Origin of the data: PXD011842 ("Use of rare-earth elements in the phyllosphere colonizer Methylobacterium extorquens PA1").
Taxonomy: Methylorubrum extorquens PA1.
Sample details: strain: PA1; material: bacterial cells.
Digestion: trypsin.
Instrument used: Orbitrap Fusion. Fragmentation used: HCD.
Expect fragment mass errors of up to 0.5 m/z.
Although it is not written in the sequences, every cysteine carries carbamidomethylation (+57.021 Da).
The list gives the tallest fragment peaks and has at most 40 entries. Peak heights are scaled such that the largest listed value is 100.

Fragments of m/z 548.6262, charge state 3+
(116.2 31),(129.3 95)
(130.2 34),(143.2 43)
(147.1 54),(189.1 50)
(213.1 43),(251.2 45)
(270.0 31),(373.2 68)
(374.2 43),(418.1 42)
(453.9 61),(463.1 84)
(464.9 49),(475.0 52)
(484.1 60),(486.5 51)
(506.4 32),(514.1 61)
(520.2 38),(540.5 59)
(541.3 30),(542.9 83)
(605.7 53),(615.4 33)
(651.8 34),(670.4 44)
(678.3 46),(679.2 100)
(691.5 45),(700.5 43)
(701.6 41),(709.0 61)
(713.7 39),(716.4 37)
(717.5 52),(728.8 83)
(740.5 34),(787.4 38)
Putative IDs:
* STVFKDLHTIEPEK [99%]
Share of listed intensity explained: 35%
Matched peaks:
147.1	y1
189.1	b2
373.2	y3
464.9	b8++
484.1	y8++
542.9	precursor-H2O+++
605.7	y10++
615.4	y5
678.3	b6
679.2	y11++
716.4	y6
728.8	y12++